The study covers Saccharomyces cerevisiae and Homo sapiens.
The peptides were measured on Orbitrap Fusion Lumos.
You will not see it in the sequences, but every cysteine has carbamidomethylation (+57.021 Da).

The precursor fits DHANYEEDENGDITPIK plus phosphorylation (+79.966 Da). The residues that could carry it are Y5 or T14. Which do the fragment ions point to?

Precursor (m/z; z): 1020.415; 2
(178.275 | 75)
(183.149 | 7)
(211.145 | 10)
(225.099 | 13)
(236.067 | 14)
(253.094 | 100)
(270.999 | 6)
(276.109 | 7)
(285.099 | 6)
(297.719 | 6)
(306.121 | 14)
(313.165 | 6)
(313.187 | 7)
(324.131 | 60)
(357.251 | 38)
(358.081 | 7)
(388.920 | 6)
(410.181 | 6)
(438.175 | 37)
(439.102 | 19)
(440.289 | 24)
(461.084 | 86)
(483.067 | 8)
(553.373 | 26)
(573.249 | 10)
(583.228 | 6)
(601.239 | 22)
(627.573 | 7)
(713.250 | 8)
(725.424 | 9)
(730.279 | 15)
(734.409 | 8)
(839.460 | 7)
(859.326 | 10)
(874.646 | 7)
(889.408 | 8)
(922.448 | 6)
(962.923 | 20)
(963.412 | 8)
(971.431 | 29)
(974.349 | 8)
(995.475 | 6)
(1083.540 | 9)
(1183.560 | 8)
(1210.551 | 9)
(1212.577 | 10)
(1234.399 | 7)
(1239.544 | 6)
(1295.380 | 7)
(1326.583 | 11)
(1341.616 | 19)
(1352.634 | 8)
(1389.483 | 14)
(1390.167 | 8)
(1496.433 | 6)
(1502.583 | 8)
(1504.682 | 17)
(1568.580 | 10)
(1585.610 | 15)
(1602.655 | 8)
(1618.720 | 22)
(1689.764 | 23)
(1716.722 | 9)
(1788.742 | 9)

Localized to T14: DHANYEEDENGDIT(ph)PIK. On the basis of b5 at 601.239, b6 at 730.279 and b12 at 1389.483, the site that fits is T14, not Y5.

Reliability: secure
Fragment annotation:
int(PI-CO)	183.149
int(PI)	211.145
a2	225.099
b2	253.094
b3-H2O	306.121
b3	324.131
y3	357.251
a4	410.181
b4	438.175
y4-H3PO4	440.289
y5-H3PO4	553.373
a5	573.249
b5-H2O	583.228
b5	601.239
b6-NH3	713.250
y7-H3PO4	725.424
b6	730.279
y8-H3PO4	839.460
b7	859.326
parent-H3PO4(2+)	971.431
b8	974.349
y10-H3PO4	1083.540
y11-H3PO4	1212.577
y12-H3PO4	1341.616
b12	1389.483
b13	1502.583
y13-H3PO4	1504.682
b14-H3PO4	1585.610
y13	1602.655
y14-H3PO4	1618.720
y15-H3PO4	1689.764
y14	1716.722